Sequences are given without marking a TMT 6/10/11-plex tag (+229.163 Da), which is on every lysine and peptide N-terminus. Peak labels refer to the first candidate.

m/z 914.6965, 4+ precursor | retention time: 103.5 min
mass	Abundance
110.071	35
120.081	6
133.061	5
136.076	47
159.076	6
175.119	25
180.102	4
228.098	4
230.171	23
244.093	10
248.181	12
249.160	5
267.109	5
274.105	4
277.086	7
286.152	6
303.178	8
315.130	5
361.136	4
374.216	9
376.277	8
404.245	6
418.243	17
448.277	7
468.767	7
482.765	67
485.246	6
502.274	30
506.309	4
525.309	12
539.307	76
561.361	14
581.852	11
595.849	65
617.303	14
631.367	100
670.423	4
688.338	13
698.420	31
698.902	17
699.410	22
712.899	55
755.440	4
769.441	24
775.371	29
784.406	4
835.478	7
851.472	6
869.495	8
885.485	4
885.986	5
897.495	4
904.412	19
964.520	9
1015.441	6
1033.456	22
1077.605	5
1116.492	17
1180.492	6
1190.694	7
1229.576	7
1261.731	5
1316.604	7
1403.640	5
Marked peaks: 110.071 (imm(H)) | 120.081 (imm(F)) | 136.076 (imm(Y)) | 159.076 (int SA) | 175.119 (y1) | 230.171 (whole tag) | 244.093 (int DQ) | 267.109 (int HE) | 274.105 (int SAD) | 277.086 (int M[Oxidation]E) | 286.152 (y2-NH3) | 303.178 (y2) | 315.130 (int ADQ) | 361.136 (int SSAD) | 374.216 (y3) | 418.243 (b5++) | 448.277 (b2) | 482.765 (b6++) | 485.246 (y4-NH3) | 502.274 (y4) | 539.307 (b7++) | 561.361 (b3) | 595.849 (b8++) | 617.303 (y5) | 631.367 (b9++) | 670.423 (a4) | 688.338 (y6) | 698.420 (b4) | 712.899 (b10++) | 769.441 (b11++) | 775.371 (y7) | 835.478 (b5) | 885.485 (b13-H2O++) | 885.986 (b13-H2O++ M+1) | 904.412 (y8) | 964.520 (b6) | 1015.441 (y9-H2O) | 1033.456 (y9) | 1077.605 (b7) | 1116.492 (y20++) | 1180.492 (y10) | 1190.694 (b8) | 1229.576 (y11-CH4SO) | 1261.731 (b9) | 1316.604 (y12-CH4SO) | 1403.640 (y13-CH4SO)
Top candidate: AFIHHELLAYLYSSADQSSLM[Oxidation]EESADQAQR, secure, 99%
Mods: oxidation on M21
Chemical formula: C156[13C]4H244N41[15N]O54S
Calculated monoisotopic mass: 3654.7463 Da
Precursor error: +2.9 ppm
From protein: Dynamin-2 (DNM2, P50570)
Protein's organism: Homo sapiens
Neutral mass: 3654.757 Da
Order not fixed by the main ion series: A1-F2, Y12-L20

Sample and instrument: Material from Homo sapiens was analysed. Sample conditions: strain: HUDEP2; material: cells; mixed conditions: wild type and HBB knockout. The proteins had been digested by trypsin. The measurements used LTQ Orbitrap as the mass spectrometer and HCD for fragmentation.